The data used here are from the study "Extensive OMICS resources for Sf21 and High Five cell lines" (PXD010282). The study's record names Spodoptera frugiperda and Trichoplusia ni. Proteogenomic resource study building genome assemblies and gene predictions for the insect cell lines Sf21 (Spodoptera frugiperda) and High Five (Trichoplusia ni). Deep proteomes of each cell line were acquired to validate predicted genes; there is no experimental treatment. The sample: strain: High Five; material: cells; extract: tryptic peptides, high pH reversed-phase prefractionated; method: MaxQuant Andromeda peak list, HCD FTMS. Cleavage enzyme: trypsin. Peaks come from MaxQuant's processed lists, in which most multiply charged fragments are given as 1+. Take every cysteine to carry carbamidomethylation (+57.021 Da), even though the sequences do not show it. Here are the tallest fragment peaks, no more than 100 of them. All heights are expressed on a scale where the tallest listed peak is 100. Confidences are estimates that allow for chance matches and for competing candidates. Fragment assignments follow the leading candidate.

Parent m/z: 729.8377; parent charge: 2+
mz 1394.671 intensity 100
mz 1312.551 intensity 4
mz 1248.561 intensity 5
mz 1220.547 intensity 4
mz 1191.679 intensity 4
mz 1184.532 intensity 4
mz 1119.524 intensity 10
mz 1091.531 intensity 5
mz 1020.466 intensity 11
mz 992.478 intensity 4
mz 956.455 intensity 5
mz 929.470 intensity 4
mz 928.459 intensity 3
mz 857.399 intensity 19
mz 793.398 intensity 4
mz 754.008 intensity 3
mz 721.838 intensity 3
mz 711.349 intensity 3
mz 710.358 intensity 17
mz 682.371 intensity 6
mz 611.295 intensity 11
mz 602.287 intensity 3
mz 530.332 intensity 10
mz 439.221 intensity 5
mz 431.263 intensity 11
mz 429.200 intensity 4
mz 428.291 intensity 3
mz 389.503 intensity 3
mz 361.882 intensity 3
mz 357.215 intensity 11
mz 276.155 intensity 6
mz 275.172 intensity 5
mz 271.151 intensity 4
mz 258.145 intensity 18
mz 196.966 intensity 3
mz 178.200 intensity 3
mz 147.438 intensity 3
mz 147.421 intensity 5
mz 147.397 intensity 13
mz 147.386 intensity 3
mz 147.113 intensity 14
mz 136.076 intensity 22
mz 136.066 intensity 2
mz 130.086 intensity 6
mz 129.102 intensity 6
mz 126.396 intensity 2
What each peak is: 147.113 [y1], 276.155 [y2], 439.221 [y3], 602.287 [y4], 271.151 [b2], 611.295 [b5], 710.358 [b6], 857.399 [b7], 429.200 [b7(2+)], 1020.466 [b8], 1312.551 [b10], 129.102 [y1-H2O], 130.086 [y1-NH3], 258.145 [y2-H2O], 793.398 [b7-CH4SO], 956.455 [b8-CH4SO], 1119.524 [b9-CH4SO], 1248.561 [b10-CH4SO], 136.076 [imm Y]
Putative peptide: RNPENVM(+15.99)YYEK - very strong
Mods: oxidation on M7; Calculated mass: 1457.6609 Da; Error: -0.0 ppm; Explained intensity: 44%; Protein's organism: Trichoplusia ni; Neutral mass: 1457.661 Da